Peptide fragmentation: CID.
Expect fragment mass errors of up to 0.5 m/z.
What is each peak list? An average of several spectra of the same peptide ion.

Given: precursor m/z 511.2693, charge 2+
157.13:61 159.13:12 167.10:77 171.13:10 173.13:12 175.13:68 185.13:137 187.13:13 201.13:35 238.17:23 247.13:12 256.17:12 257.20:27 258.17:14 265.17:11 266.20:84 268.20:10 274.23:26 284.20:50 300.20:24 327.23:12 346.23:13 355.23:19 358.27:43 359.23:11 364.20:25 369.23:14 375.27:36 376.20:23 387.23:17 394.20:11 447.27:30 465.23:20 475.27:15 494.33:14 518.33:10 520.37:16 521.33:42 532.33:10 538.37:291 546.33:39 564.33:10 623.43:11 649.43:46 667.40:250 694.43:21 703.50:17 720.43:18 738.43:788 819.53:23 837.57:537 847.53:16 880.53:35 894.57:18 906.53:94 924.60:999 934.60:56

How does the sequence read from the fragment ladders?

From precursor m/z 511.2693 and charge 2+, the neutral mass comes to 1020.524 Da.

Stepping through the y ions from the C-terminus, beginning from water plus a proton (19.018):
y1 175.13: +156.11 = R
y2 274.23: +99.10 = V
y3 375.27: +101.04 = T
y4 538.37: +163.10 = Y
y5 667.40: +129.03 = E
y6 738.43: +71.03 = A
y7 837.57: +99.14 = V
y8 924.60: +87.03 = S
Taking the last y ion from MH+ leaves 96.93 = P

b ions in order from the N-terminus, measured from a proton (1.007):
b2 185.13: +184.12 = possibly A + L/I, or P + S (order not shown)
b3 284.20: +99.07 = V

Peptide: PSVAEYTVR | calculated mass: 1020.524 Da.

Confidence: firm
Peak assignments:
| m/z | ion |
|---|---|
| 167.10 | b2-H2O+ |
| 175.13 | y1+ |
| 185.13 | b2+ |
| 257.20 | y2-NH3+ |
| 266.20 | b3-H2O+ |
| 274.23 | y2+ |
| 284.20 | b3+ |
| 358.27 | y3-NH3+ |
| 359.23 | y3-NH3+ 13C |
| 375.27 | y3+ |
| 521.33 | y4-NH3+ |
| 538.37 | y4+ |
| 649.43 | y5-H2O+ |
| 667.40 | y5+ |
| 738.43 | y6+ |
| 837.57 | y7+ |
| 906.53 | y8-H2O+ |
| 924.60 | y8+ |